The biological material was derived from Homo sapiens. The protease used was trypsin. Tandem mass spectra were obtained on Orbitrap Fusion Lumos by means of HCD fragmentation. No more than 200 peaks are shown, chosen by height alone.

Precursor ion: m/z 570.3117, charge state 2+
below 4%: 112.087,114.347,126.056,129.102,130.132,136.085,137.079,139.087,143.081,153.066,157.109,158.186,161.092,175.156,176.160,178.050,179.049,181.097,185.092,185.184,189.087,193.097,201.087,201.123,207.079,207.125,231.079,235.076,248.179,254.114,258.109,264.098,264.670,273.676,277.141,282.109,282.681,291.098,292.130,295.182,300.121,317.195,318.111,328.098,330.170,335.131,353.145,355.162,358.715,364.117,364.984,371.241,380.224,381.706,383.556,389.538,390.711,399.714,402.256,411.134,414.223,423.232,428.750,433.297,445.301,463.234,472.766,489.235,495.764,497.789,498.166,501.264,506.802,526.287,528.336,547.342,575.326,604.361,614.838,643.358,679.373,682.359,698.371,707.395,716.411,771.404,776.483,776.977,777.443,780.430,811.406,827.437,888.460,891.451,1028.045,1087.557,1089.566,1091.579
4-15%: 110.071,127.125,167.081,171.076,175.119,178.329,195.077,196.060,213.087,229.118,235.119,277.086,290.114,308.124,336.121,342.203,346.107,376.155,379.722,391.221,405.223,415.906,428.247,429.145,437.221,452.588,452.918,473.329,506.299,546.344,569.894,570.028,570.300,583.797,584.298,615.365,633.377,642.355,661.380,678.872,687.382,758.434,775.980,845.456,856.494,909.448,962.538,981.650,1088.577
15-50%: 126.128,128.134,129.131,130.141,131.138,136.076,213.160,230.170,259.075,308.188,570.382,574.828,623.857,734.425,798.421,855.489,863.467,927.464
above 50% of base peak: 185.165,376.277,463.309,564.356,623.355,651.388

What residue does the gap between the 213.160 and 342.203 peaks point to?
With a residue mass of 129.043, glutamate (E) matches the gap of 129.043.

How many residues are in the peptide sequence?
8 residues long.

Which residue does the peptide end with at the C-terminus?
The residue is lysine (K).

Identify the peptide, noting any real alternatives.
IVEM(ox)STSK(tmt)
Certainty: almost certain, 99%
Lower-ranked matches: none found

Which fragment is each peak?
- 651.388: y(4)
- 463.309: y(2)
- 185.165: a(2)
- 376.277: y(1)
- 564.356: y(3)
- 863.467: y(6)-CH4SO
- 129.131: reporter ion
- 130.141: reporter ion
- 126.128: reporter ion
- 734.425: y(5)-CH4SO
- 213.160: b(2)
- 259.075: internal EM(ox)-H2O
- 230.170: intact tag
- 131.138: reporter ion
- 798.421: y(5)
- 927.464: y(6)
- 128.134: reporter ion
- 277.086: internal EM(ox)
- 633.377: y(4)-H2O
- 342.203: b(3)
- 346.107: internal EM(ox)S-H2O
- 127.125: reporter ion
- 909.448: y(6)-H2O
- 229.118: internal VE
- 336.121: internal M(ox)ST
- 962.538: y(7)-CH4SO
- 546.344: y(3)-H2O
- 171.076: internal ST-H2O
- 376.155: internal VEM(ox)
- 318.111: internal M(ox)ST-H2O
- 201.123: internal VE-CO
- 399.714: y(5)^2
- 235.076: internal M(ox)S
- 390.711: y(5)-H2O^2
- 445.301: y(2)-H2O
- 364.117: internal EM(ox)S
- 189.087: internal ST
- 207.079: internal M(ox)S-CO
- 130.132: reporter ion
- 161.092: internal ST-CO
- 489.235: b(4)
- 317.195: y(4)-H2O^2